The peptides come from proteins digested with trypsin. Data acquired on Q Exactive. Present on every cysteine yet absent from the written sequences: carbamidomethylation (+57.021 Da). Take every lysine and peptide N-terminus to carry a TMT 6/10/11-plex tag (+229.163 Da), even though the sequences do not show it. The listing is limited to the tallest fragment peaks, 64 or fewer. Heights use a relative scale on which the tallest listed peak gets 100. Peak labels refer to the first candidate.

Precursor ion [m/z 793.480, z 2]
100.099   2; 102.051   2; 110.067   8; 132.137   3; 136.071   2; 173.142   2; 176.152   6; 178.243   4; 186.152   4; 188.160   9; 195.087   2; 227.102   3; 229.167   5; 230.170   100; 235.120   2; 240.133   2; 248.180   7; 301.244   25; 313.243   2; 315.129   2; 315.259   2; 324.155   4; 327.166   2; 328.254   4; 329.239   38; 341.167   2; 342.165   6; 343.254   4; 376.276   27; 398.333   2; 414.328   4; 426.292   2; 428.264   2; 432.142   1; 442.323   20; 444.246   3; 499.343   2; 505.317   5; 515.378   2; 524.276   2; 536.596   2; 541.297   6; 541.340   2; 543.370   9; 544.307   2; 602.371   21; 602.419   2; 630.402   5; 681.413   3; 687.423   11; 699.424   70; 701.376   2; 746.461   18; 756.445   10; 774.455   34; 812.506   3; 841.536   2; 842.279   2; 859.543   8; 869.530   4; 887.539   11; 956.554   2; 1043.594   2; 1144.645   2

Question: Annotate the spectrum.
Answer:
  227.10 int. PE
  230.17 intact tag
  301.24 a1+
  324.16 int. PPE
  329.24 b1+
  376.28 y1+
  414.33 a2+
  442.32 b2+
  505.32 y2+
  515.38 a3+
  543.37 b3+
  602.37 y3+
  630.40 b4+
  681.41 y4-H2O+
  687.42 b5+
  699.42 y4+
  746.46 a6+
  756.45 b6-H2O+
  774.46 b6+
  812.51 y5+
  859.54 a7+
  869.53 b7-H2O+
  887.54 b7+
  956.55 y7+
  1043.59 y8+
  1144.65 y9+

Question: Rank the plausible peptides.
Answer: VLTSGSLPPEK
Estimated probability: 0.99
Runners-up: n/a

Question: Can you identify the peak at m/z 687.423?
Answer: At m/z 687.423 the ion is b5+, which denotes the first 5 residues (VLTSG), charge 1+.